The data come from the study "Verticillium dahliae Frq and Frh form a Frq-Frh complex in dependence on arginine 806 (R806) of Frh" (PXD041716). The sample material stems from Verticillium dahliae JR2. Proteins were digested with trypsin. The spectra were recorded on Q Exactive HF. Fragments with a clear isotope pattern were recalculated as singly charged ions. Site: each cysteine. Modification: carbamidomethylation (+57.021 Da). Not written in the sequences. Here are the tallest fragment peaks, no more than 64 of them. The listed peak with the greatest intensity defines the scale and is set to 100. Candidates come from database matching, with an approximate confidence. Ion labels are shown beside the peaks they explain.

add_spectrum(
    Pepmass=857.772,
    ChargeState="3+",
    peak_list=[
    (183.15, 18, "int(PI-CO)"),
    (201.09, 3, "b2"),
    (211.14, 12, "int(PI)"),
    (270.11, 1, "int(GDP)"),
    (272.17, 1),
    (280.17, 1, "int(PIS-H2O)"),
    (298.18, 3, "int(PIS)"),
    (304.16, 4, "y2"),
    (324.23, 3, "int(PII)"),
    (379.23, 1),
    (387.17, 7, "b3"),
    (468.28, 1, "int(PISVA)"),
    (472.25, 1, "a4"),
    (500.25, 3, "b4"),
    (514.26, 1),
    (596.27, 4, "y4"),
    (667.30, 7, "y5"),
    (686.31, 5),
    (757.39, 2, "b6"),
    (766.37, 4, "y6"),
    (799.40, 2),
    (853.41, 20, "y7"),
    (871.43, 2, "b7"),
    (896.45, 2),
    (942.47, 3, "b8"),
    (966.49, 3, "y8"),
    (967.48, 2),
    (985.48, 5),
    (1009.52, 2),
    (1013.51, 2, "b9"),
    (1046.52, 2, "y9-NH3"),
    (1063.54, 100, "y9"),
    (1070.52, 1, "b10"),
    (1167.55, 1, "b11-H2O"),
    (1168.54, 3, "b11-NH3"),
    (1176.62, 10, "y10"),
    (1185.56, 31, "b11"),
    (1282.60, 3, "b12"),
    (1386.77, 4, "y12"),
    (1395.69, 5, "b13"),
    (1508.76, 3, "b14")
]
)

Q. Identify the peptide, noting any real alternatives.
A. {"AEWIKENAAGDPIIPISVAYEER": "99%"}

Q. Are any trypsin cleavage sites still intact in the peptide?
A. n = 1; after K5.

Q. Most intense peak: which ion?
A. m/z 1063.54 corresponds to y9, i.e. the last 9 residues (PISVAYEER), charge 1+.